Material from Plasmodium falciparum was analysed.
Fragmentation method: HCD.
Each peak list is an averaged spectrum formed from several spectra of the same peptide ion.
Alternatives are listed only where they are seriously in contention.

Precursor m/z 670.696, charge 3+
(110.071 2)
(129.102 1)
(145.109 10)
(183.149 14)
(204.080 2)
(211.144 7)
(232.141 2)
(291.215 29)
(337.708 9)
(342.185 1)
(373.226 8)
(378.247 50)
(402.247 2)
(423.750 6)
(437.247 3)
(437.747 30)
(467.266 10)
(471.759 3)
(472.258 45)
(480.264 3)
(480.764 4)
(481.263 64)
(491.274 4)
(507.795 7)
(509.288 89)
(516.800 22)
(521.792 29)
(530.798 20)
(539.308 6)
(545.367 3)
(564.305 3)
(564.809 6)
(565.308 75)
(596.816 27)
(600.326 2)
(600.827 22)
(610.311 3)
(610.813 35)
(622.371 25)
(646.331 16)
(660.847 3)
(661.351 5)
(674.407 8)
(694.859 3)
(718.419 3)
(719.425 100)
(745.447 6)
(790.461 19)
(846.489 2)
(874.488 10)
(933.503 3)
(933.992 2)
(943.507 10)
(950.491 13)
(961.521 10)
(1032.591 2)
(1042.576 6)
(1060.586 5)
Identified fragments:
| m/z | ion |
|---|---|
| 291.215 | y1 +K(+144.10) |
| 378.247 | y2 +S |
| 509.288 | y3 +M |
| 622.371 | y4 +I |
| 719.425 | y5 +P |
| 790.461 | y6 +A |
| 950.491 | y7 +C(+57.02) |
| 545.367 | b2 +(+144.10)-QK(+144.10) |
| 674.407 | b3 +E |
| 337.708 | b3++ |
| 745.447 | b4 +A |
| 373.226 | b4++ |
| 874.488 | b5 +E |
| 437.747 | b5++ |
| 961.521 | b6 +S |
| 481.263 | b6++ |
| 1060.586 | b7 +V |
| 530.798 | b7++ |
| 610.813 | b8++ +C(+57.02) |
| 646.331 | b9++ +A |
| 694.859 | b10++ +P |
| 491.274 | y3-H2O |
| 943.507 | b6-H2O |
| 472.258 | b6-H2O++ |
| 1042.576 | b7-H2O |
| 521.792 | b7-H2O++ |
| 846.489 | a5 |
| 1032.591 | a7 |
| 183.149 | internal PI-CO |
| 211.144 | internal PI |
| 342.185 | internal PIM |
| 402.247 | internal K(+144.10)E |
| 145.109 | intact tag |
Best candidate: (+144.10)-QK(+144.10)EAESVC(+57.02)APIMSK(+144.10) (very high)
Chemical formula: C77[13C]9H148N21[15N]3O26S2; Calculated mass: 2009.0651 Da; Matched intensity: 75%; Backbone bonds with an ion: 12 of 13